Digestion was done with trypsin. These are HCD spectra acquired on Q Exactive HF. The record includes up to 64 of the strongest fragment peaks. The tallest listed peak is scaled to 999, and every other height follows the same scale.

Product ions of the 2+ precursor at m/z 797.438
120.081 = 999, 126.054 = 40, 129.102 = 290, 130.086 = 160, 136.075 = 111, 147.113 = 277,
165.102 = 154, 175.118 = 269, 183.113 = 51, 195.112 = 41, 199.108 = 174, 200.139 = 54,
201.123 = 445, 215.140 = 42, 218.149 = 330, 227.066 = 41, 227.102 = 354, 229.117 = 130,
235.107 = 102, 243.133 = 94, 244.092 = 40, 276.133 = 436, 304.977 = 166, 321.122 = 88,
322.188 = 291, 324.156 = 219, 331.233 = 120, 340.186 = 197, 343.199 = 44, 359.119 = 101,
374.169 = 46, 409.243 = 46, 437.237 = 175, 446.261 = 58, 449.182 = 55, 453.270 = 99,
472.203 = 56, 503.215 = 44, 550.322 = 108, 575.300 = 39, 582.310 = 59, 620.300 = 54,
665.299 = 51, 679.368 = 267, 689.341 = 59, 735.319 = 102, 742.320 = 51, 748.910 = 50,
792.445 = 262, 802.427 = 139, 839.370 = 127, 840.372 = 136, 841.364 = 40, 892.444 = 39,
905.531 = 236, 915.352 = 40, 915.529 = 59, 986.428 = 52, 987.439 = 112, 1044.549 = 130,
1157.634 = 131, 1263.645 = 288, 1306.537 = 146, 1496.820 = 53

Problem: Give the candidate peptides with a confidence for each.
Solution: PPELLEIINEDIAK
Match confidence: secure, 99%

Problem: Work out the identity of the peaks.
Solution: 147.113 = y1, 218.149 = y2, 331.233 = y3, 446.261 = y4, 575.300 = y5, 689.341 = y6, 802.427 = y7, 1044.549 = y9, 1157.634 = y10, 1496.820 = y13, 748.910 = y13^2, 195.112 = b2, 324.156 = b3, 437.237 = b4, 550.322 = b5, 679.368 = b6, 792.445 = b7, 905.531 = b8, 1263.645 = b11, 129.102 = y1-18, 130.086 = y1-17, 200.139 = y2-18, 201.123 = y2-17, 409.243 = a4, 340.186 = internal PEL, 359.119 = internal NED, 453.270 = internal PELL, 472.203 = internal INED, 582.310 = internal PELLE